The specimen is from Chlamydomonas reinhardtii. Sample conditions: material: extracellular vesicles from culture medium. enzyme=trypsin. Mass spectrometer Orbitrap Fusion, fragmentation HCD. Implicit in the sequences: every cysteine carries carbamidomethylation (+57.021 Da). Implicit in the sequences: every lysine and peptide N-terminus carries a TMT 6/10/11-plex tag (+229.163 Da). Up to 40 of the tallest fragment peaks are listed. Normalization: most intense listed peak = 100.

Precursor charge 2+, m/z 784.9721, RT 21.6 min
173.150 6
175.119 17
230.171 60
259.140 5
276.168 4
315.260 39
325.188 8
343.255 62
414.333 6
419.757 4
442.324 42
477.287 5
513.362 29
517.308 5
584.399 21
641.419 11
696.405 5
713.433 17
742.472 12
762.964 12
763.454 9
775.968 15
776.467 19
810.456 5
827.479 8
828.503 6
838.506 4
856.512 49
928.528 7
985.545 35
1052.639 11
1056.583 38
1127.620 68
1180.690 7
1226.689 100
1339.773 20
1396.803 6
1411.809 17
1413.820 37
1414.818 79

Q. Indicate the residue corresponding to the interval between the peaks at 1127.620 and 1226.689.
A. Here the gap is 99.069, a match for valine (V) with its residue mass of 99.068.

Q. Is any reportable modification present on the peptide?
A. Nope.

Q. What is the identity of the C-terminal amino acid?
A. Arginine, i.e. R.

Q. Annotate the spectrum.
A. 175.119 is y1 +R; 276.168 is y2 +T; 517.308 is y4 +QL; 713.433 is y6 +PV; 827.479 is y7 +N; 928.528 is y8 +T; 985.545 is y9 +G; 1056.583 is y10 +A; 1127.620 is y11 +A; 1226.689 is y12 +V; 343.255 is b1 +I; 442.324 is b2 +V; 513.362 is b3 +A; 584.399 is b4 +A; 641.419 is b5 +G; 742.472 is b6 +T; 856.512 is b7 +N; 1052.639 is b9 +PV; 1180.690 is b10 +Q; 259.140 is y2-NH3; 696.405 is y6-NH3; 810.456 is y7-NH3; 838.506 is b7-H2O; 315.260 is a1; 414.333 is a2; 775.968 is precursor-H2O++; 776.467 is precursor-NH3++; 325.188 is internal PVQ; 230.171 is cleaved tag

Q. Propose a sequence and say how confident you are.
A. IVAAGTNPVQLTR
Est. probability: 99%

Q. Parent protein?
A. Uncharacterized protein (CHLRE_07g339150v5, A8ITH8), residues 137 to 149.

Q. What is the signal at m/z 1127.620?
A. Assignment for m/z 1127.620: y11, i.e. the last 11 residues (AAGTNPVQLTR), charge 1+.